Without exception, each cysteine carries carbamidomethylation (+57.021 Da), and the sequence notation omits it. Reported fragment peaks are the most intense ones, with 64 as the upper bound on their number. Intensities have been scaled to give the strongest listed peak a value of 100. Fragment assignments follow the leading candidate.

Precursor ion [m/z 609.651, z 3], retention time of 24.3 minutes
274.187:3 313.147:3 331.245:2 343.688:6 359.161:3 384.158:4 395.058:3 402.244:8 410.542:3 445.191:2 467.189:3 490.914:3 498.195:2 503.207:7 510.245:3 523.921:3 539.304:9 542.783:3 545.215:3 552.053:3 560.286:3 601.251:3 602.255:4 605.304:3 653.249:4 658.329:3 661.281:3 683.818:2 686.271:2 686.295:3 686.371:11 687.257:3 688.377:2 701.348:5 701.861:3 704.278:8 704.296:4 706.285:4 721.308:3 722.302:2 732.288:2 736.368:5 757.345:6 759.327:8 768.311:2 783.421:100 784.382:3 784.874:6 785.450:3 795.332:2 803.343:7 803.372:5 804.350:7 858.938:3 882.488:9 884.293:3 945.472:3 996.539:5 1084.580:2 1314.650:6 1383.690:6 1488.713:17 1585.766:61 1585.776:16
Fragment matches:
- y_2, 274.187
- y_6 2+, 343.688
- y_4, 402.244
- internal PSSSGS, 503.207
- internal PFHAG, 510.245
- y_5, 539.304
- y_12-H2O 2+, 605.304
- y_6, 686.371
- y_14 2+, 701.348
- y_7, 783.421
- y_16-H2O 2+, 784.382
- y_16-NH3 2+, 784.874
- y_8, 882.488
- b_10, 945.472
- y_9, 996.539
- y_13, 1314.650
- y_14-H2O, 1383.690
- y_15, 1488.713
- y_16, 1585.776
Putative peptide: LKPSSSGSSNVPFHAGVR (0.99)
Modified residues: none | Explained intensity: 51% | Bond coverage: 11 of 17 | Order not shown by the fragments: L1-K2, S6-S9, A15-G16, V17-R18

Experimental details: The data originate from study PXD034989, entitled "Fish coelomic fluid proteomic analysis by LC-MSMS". Proteolytic enzyme: trypsin. Measured on timsTOF Pro.